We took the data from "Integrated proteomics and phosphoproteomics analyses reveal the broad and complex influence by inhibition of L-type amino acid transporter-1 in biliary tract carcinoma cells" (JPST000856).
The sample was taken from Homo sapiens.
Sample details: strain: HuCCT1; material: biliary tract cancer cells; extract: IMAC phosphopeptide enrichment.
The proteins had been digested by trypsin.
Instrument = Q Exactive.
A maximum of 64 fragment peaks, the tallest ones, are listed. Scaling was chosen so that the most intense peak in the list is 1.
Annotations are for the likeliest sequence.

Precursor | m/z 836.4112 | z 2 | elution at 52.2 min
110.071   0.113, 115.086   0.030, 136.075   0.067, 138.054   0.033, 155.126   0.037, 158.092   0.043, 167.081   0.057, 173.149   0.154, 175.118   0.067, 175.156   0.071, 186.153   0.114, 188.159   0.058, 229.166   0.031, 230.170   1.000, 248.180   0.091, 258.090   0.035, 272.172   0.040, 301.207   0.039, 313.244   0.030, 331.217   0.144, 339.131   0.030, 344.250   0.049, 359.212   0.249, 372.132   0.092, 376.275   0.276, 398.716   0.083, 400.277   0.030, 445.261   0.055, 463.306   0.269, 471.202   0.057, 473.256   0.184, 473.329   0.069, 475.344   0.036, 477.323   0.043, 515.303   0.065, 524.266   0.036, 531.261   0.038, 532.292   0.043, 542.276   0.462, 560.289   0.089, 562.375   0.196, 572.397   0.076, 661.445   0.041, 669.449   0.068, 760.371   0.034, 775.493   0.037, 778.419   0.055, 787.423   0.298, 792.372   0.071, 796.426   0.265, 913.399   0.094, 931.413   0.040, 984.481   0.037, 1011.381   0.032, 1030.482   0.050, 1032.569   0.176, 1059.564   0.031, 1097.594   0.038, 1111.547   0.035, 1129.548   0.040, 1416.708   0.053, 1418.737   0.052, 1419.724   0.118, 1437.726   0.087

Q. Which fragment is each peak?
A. 376.28: y1 | 463.31: y2 | 562.38: y3 | 661.45: y4 | 775.49: y5 | 1032.57: y7 | 359.21: b1 | 473.26: b2 | 1011.38: b6 | 542.28: b3-H3PO4 | 913.40: b6-H3PO4 | 1111.55: b8-H3PO4 | 331.22: a1 | 445.26: a2 | 787.42: prec-H3PO4^2+ | 372.13: int(PC(cam)N) | 471.20: int(PC(cam)NV) | 230.17: cleaved tag

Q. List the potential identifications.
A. (tmt)-ENS(ph)PC(cam)NVVSK(tmt) [0.99]

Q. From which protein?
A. Synaptosomal-associated protein 23 (SNAP23, O00161), residues 108 to 117.

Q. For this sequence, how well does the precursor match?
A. Using the theoretical m/z of 836.4125, one obtains an error of -1.6 ppm.